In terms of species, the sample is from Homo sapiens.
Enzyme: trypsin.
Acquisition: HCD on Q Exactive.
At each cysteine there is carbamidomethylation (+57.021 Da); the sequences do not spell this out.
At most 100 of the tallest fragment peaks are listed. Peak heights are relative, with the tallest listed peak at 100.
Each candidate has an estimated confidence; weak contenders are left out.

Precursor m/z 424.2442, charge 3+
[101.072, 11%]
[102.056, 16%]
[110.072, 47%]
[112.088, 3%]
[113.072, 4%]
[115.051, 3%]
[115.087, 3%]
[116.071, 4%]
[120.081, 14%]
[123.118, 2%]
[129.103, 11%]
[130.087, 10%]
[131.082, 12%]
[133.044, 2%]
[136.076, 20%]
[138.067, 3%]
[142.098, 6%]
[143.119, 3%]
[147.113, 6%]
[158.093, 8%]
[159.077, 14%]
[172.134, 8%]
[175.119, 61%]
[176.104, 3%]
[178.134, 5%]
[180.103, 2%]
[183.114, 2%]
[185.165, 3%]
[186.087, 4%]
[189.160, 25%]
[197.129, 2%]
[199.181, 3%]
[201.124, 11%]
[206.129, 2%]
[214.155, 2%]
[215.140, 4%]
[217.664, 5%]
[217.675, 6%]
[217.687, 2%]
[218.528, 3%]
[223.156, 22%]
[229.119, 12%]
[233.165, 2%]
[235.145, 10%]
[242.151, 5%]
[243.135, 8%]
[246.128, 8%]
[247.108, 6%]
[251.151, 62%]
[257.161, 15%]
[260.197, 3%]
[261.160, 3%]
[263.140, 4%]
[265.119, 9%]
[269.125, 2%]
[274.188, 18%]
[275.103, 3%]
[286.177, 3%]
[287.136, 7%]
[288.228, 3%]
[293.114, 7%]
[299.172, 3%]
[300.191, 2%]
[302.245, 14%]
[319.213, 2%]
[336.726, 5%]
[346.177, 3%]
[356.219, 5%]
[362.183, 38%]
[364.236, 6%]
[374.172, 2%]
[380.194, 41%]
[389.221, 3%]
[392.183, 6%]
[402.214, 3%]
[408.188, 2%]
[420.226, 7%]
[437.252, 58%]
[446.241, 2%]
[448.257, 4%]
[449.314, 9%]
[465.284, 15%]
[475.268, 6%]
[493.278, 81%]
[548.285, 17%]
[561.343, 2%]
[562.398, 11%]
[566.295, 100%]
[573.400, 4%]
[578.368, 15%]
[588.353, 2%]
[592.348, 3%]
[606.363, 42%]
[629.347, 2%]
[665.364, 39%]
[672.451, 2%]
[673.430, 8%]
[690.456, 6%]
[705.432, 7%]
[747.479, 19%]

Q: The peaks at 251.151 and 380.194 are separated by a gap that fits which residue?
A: The separation is 129.043, consistent with glutamate (E) at residue mass 129.043.

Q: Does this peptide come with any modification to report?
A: No modifications to list.

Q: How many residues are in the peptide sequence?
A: The peptide has 10 residues.

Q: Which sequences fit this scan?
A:
1. HLELLVEYVR, 99%

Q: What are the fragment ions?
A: {"175.119": "y_1", "274.188": "y_2", "437.252": "y_3", "566.295": "y_4", "665.364": "y_5", "251.151": "b_2", "380.194": "b_3", "493.278": "b_4", "606.363": "b_5", "705.432": "b_6", "158.093": "y_1-NH3", "257.161": "y_2-NH3", "420.226": "y_3-NH3", "548.285": "y_4-H2O", "362.183": "b_3-H2O", "475.268": "b_4-H2O", "588.353": "b_5-H2O", "223.156": "a_2", "465.284": "a_4", "578.368": "a_5", "201.124": "internal VE-CO", "215.140": "internal LE-CO", "229.119": "internal VE", "235.145": "internal YV-CO", "243.135": "internal LE", "263.140": "internal YV", "265.119": "internal EY-CO", "275.103": "internal EY-H2O", "293.114": "internal EY", "356.219": "internal LEL", "374.172": "internal VEY-H2O", "392.183": "internal VEY", "102.056": "E immonium", "110.072": "H immonium", "112.088": "R-NH3 immonium", "136.076": "Y immonium"}

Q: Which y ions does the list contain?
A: y1, y2, y3, y4 and y5.

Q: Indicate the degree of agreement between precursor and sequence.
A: By calculation the m/z is 424.2433, which means an error of +2.1 ppm.

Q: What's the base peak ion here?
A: Ion: y_4. m/z: 566.295. Corresponds to the last 4 residues (EYVR), charge 1+.

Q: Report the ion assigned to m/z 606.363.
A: m/z 606.363 is b_5: the first 5 residues (HLELL), charge 1+.